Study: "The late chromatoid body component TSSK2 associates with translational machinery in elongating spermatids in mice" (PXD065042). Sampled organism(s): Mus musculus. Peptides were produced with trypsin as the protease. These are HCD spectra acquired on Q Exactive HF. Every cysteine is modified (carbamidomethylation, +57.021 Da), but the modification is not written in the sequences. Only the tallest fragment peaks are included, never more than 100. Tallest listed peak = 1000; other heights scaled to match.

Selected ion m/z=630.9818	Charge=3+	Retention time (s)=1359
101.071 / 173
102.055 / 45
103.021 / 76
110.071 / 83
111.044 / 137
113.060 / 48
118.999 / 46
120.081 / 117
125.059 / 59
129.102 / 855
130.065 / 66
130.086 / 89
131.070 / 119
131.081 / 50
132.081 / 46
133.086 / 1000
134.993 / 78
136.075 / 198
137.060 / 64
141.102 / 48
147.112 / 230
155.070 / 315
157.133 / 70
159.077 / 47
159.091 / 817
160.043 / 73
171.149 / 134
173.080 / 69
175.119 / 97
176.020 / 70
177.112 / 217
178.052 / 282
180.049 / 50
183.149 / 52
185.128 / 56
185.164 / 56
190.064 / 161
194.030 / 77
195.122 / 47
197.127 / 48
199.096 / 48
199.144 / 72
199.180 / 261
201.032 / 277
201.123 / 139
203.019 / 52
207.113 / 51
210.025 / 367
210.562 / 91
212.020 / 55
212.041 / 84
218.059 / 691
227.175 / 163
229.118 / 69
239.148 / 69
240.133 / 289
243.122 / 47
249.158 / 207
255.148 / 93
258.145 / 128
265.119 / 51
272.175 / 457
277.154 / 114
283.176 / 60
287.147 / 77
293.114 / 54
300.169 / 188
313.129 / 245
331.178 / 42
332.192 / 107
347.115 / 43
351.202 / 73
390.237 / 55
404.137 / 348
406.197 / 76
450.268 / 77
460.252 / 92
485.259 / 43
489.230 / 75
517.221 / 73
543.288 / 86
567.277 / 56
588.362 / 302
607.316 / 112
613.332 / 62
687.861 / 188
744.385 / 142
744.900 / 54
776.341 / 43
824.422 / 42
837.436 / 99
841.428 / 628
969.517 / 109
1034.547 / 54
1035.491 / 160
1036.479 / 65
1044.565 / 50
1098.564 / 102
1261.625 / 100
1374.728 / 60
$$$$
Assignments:
147.112,y(1)
332.192,y(3)
460.252,y(4)
607.316,y(5)
744.385,y(6)
841.428,y(7)
969.517,y(8)
485.259,y(8)^2
1098.564,y(9)
1261.625,y(10)
1374.728,y(11)
687.861,y(11)^2
837.436,y(13)^2
218.059,b(2)
404.137,b(3)
517.221,b(4)
129.102,y(1)-H2O
130.086,y(1)-NH3
258.145,y(2)-NH3
190.064,a(2)
489.230,a(4)
390.237,int(ILY)
406.197,int(LYE)
101.071,Imm-Q
102.055,Imm-E
110.071,Imm-H
120.081,Imm-F
136.075,Imm-Y
159.091,Imm-W
Best candidate: GCWILYEKPHFQGQK (firm)
Modified residues: only the fixed ones; Formula: C88H127N23O22S; Theoretical neutral mass: 1889.9247 Da; Share of listed intensity explained: 41%; Bond coverage: 12 of 14; Precursor neutral mass: 1889.924 Da; Residues whose order the peaks leave open: G1-C2, G13-Q14